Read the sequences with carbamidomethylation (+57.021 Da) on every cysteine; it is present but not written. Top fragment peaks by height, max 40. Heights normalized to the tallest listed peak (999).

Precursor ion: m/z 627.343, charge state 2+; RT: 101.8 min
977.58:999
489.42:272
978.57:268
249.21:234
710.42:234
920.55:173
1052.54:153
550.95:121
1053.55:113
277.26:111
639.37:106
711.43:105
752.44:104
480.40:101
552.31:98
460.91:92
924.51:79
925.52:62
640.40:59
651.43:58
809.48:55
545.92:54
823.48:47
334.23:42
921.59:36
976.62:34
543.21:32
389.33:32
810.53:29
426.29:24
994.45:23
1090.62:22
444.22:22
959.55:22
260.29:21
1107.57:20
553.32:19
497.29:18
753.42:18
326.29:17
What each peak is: [(249.21, "a2"), (260.29, "y2"), (277.26, "b2"), (334.23, "b3"), (389.33, "y3"), (460.91, "y8(2+)"), (480.40, "y9-H2O(2+)"), (489.42, "y9(2+)"), (545.92, "y10(2+)"), (552.31, "y4"), (553.32, "y4 isotope"), (651.43, "y5"), (752.44, "y6"), (753.42, "y6 isotope"), (823.48, "y7"), (920.55, "y8"), (921.59, "y8 isotope"), (959.55, "y9-H2O"), (976.62, "b9-H2O"), (977.58, "y9"), (978.57, "y9 isotope"), (994.45, "b9"), (1090.62, "y10"), (1107.57, "b10")]
Sequence: YLGPATVYEIK
How sure: 99%
Elemental formula: C60H92N12O17
Calculated monoisotopic mass: 1252.6703 Da
Bonds covered: 10 of 10
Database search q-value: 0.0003
From protein: Uncharacterized protein (B9G79_13645, A0A1Z3NAR3)
Taxon: Bdellovibrio bacteriovorus
Order taken from the database: none

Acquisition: The sample: organism: Bdellovibrio bacteriovorus; material: cells; extract: sucrose gradient top fraction (soluble cytosolic proteins); method: LTQ Orbitrap Velos, CID, 120 min stepped gradient. The protease here was trypsin. The spectra were recorded with CID fragmentation. The fragment scans are low resolution (about ±0.5 m/z).